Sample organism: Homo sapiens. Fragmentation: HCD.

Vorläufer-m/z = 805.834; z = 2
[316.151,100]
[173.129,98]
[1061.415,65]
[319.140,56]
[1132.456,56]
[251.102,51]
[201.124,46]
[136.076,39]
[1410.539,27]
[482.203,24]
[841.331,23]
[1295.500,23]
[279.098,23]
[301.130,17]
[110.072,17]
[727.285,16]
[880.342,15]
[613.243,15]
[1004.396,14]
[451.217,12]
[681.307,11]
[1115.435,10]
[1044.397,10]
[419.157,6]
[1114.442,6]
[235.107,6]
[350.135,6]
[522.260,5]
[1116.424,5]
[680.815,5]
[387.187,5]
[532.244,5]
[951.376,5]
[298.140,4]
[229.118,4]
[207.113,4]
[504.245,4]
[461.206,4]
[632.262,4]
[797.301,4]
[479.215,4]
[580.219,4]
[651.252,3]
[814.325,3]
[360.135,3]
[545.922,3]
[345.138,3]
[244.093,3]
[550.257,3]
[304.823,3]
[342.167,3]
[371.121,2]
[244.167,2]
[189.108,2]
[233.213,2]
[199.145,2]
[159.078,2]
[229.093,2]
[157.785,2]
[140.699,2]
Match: SLDYAGYNNMYHY - confident, 99%
Calculated monoisotopic mass: 1609.6507 Da; Matched intensity: 85%; Cleavages seen: 10 of 12; Protein: Noelin (OLFM1, Q99784); Protein positions: 335-347; Protein's organism: Homo sapiens; Residues whose order the peaks leave open: S1-L2, H12-Y13
Assigned peaks: imm(H) = 110.072, imm(Y) = 136.076, a(2) = 173.129, b(2) = 201.124, internal-YA-CO = 207.113, internal-NN = 229.093, internal-LD = 229.118, internal-YA = 235.107, internal-DY-CO = 251.102, internal-DY = 279.098, b(3)-H2O = 298.140, y(2)-H2O = 301.130, b(3) = 316.151, y(2) = 319.140, internal-DYA = 350.135, internal-NNM = 360.135, a(4) = 451.217, b(4)-H2O = 461.206, b(4) = 479.215, y(3) = 482.203, a(5) = 522.260, b(5)-H2O = 532.244, b(5) = 550.257, y(4) = 613.243, y(5) = 727.285, y(6) = 841.331, y(7) = 1004.396, y(8)-NH3 = 1044.397, y(8) = 1061.415, y(9)-NH3 = 1115.435, y(9) = 1132.456, y(11) = 1410.539